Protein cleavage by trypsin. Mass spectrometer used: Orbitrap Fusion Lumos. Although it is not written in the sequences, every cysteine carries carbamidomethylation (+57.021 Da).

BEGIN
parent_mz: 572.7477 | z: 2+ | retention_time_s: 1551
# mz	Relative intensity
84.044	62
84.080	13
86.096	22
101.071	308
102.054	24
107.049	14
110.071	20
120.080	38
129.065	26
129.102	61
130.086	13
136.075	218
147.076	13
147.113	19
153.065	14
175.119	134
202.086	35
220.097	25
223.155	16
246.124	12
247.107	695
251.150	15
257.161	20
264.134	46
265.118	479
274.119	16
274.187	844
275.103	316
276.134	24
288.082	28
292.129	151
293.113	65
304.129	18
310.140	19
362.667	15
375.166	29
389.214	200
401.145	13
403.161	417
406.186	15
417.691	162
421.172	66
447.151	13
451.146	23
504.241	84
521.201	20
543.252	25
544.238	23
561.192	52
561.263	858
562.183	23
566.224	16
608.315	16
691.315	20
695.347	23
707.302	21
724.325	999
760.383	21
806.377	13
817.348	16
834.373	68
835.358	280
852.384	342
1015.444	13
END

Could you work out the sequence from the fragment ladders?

Precursor neutral mass is 1143.481 Da (m/z 572.7477, charge state 2+).

y fragments, read from the C-terminus, starting with one water and one proton (19.018):
y1 175.119: +156.101 = R
y2 274.187: +99.068 = V
y3 389.214: +115.027 = D
y4 504.241: +115.027 = D
y5 561.263: +57.022 = G
y6 724.325: +163.062 = Y
y7 852.384: +128.059 = Q
y8 1015.444: +163.060 = Y
What is left from the last y ion to MH+: 129.04 = E

The b-ion series, read from the N-terminus, with a start of 1.007 (one proton):
b2 293.113: +292.106 = possibly E + Y
b3 421.172: +128.059 = Q

The matched peptide reads EYQYGDDVR and has a calculated mass of 1143.483 Da.

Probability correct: 99%
Explained peaks: {"y1": 175.119, "y2": 274.187, "y3": 389.214, "y4": 504.241, "y5": 561.263, "y6": 724.325, "y6^2": 362.667, "y7": 852.384, "y8": 1015.444, "b2": 293.113, "b3": 421.172, "y2-NH3": 257.161, "y5-H2O": 543.252, "y5-NH3": 544.238, "y6-NH3": 707.302, "y7-H2O": 834.373, "y7-NH3": 835.358, "y7-H2O^2": 417.691, "b2-H2O": 275.103, "b3-H2O": 403.161, "b4-H2O": 566.224, "a1": 102.054, "a2": 265.118, "int YQ-CO": 264.134, "int GDD": 288.082, "int YQ": 292.129, "int YGDD": 451.146, "imm E-H2O": 84.044, "imm Q": 101.071, "imm Y": 136.075}